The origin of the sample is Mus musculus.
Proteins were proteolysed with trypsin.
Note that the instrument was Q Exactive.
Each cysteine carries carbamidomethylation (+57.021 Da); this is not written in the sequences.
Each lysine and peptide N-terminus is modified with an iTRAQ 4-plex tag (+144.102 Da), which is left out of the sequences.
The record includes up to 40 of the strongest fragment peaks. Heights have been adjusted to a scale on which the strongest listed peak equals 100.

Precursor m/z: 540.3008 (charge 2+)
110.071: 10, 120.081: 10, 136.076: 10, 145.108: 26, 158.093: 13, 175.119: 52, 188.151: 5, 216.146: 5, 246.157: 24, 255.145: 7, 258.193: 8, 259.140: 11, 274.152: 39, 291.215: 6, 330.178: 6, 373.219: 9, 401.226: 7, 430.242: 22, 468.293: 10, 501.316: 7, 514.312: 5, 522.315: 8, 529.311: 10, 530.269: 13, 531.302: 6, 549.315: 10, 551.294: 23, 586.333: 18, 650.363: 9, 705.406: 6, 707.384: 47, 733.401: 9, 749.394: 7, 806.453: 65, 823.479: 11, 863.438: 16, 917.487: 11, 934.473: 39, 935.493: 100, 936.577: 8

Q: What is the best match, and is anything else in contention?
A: EVGVGFATR (very high, 99%)

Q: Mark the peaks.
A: 175.12 y1 | 551.29 y5 | 650.36 y6 | 707.38 y7 | 806.45 y8 | 274.15 b1 | 373.22 b2 | 430.24 b3 | 529.31 b4 | 586.33 b5 | 733.40 b6 | 158.09 y1-17 | 259.14 y2-17 | 330.18 y3-17 | 246.16 a1 | 501.32 a4 | 705.41 a6 | 531.30 precursor-18^2+ | 120.08 immonium F | 145.11 cleaved tag

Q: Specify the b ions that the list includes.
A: b1, b2, b3, b4, b5 and b6.

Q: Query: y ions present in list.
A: y1, y5, y6, y7 and y8.